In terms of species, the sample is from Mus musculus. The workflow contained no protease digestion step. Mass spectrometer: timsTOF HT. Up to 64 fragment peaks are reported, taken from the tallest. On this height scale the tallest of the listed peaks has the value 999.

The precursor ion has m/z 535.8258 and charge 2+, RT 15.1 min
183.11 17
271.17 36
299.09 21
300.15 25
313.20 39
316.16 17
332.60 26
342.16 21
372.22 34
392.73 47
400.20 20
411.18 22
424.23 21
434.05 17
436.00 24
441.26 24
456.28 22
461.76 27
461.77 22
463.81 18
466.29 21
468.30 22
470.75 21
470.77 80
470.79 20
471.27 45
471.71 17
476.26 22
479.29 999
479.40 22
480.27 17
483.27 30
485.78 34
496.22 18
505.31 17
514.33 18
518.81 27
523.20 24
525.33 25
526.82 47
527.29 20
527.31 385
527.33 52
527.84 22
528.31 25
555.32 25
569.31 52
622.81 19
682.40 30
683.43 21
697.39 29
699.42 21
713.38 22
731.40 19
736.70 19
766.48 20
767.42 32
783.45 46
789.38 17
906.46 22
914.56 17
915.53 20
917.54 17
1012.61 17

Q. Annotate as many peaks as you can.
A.
271.17  y2-17
313.20  b3
372.22  y3-17
424.23  b4-17
441.26  b4
461.76  b8-17^2
526.82  precursor-18^2
527.31  precursor-17^2
569.31  b5
682.40  b6
783.45  b7

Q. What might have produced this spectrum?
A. RGVQQLTRL (90%)

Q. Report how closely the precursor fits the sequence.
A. Expected m/z 535.8251; deviation +1.3 ppm.

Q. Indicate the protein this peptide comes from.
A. SCY1-like protein 2 (Scyl2, Q8CFE4), residues 88 to 96.